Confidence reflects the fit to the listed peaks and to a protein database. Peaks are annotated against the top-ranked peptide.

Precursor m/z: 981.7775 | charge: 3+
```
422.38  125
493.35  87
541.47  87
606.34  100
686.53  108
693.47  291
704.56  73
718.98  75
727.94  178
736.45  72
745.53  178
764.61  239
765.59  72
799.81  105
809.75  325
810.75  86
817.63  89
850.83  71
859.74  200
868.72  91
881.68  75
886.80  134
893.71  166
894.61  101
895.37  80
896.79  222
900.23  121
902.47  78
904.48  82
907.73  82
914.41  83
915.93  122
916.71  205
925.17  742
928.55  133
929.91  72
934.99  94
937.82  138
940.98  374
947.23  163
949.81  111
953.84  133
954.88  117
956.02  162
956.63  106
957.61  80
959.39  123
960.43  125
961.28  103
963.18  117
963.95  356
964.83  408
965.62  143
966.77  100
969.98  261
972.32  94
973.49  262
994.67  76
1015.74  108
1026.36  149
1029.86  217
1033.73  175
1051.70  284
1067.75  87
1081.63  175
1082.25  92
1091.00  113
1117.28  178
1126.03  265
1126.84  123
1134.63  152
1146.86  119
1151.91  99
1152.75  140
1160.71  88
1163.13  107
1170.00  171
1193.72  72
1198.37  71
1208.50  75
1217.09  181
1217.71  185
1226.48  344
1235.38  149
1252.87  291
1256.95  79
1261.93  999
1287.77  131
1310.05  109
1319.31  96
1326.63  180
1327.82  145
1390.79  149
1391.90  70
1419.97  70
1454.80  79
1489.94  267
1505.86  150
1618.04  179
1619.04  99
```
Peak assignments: 422.38 y3, 493.35 y4, 606.34 y5, 693.47 y6, 736.45 b15-H2O(2+), 745.53 b15(2+) or a9, 764.61 y7, 765.59 y7 iso1, 809.75 b16(2+), 868.72 b10-H2O, 886.80 b10, 893.71 y8, 894.61 y8 iso1, 896.79 b17(2+), 947.23 b18(2+) or y17-H2O(2+), 956.02 y17(2+), 994.67 y9, 1015.74 b11-H2O, 1026.36 b20(2+), 1029.86 y18(2+), 1033.73 b11, 1051.70 y10, 1134.63 y20(2+) or y11-H2O, 1146.86 b12, 1152.75 y11, 1163.13 y21(2+), 1170.00 b23(2+), 1226.48 b24(2+), 1235.38 y23(2+), 1261.93 b25(2+) or b13, 1326.63 y12, 1390.79 b14, 1391.90 b14 iso1, 1454.80 y13, 1489.94 b15, 1618.04 b16, 1619.04 b16 iso1
Likeliest peptide: AAFGQGSGPIM[Oxidation]LDEVQC[Propionamide]TGTEASLADC[Carbamidomethyl]K
P(correct): 60%
Other candidates: AAFGQGSGP[Oxidation]IMLDEVQC[Propionamide]TGTEASLADC[Carbamidomethyl]K [30%]
These differ only in where the modification sits.
Source protein: Galectin-3-binding protein (LGALS3BP, Q08380)
Position in protein: 77-104
Neutral mass: 2942.311 Da

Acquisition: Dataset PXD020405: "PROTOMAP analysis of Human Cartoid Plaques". The sample originates from Homo sapiens. The study compares the proteome of ruptured (ulcerated) regions of human carotid atherosclerotic plaques with stable plaque tissue from the same specimens, using the PROTOMAP approach. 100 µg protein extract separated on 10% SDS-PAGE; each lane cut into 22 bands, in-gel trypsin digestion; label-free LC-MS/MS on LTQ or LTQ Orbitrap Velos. Experimental condition: material: carotid atherosclerotic plaque tissue; clinical group: carotid atherosclerosis; method: SDS-PAGE in-gel tryptic digest, label-free LC-MS/MS; fraction: gel band 5. Proteins were proteolysed with trypsin. The spectra were recorded with CID fragmentation. Fragment m/z values are accurate only to about 0.5.